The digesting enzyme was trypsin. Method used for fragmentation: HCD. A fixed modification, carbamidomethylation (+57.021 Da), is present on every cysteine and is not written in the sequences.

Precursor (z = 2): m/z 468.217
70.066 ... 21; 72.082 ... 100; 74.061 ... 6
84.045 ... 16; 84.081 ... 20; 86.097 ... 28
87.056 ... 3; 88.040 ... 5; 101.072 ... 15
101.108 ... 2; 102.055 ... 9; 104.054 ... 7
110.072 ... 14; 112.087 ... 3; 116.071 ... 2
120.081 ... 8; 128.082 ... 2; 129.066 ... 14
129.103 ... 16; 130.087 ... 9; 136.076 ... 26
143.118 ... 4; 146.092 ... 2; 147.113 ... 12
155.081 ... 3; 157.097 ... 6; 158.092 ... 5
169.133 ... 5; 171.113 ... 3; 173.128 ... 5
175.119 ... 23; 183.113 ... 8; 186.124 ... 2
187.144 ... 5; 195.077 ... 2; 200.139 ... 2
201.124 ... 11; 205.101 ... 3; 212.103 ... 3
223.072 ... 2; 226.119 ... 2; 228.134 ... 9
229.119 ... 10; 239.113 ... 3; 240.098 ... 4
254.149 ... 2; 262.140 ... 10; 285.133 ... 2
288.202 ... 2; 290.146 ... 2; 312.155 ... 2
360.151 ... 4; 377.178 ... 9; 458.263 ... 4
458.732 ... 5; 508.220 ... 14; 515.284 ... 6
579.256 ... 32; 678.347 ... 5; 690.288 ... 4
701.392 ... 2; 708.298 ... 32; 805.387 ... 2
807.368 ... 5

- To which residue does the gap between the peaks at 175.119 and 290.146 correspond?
  That is a gap of 115.027, so it matches aspartate (D) (residue mass 115.027).

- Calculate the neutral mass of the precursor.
  Applying (m/z − 1.00728) × 2 yields 934.419 Da.

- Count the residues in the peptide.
  Its length is 9 residues.

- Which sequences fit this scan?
  GAVEAMSDR [confident, 99%]

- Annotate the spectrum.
  175.119 = y1 | 290.146 = y2 | 377.178 = y3 | 508.220 = y4 | 579.256 = y5 | 708.298 = y6 | 807.368 = y7 | 129.066 = b2 | 228.134 = b3 | 158.092 = y1-17 | 360.151 = y3-17 | 690.288 = y6-18 | 101.072 = a2 | 200.139 = a3 | 143.118 = AV-28 internal | 171.113 = AV internal | 201.124 = VE-28 internal | 229.119 = VE internal | 72.082 = imm V | 84.045 = imm E-18 | 88.040 = imm D | 102.055 = imm E | 104.054 = imm M | 112.087 = imm R-17

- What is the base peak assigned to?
  The ion observed at m/z 72.082 is imm V. It represents the immonium ion of valine.

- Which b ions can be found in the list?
  b2 and b3.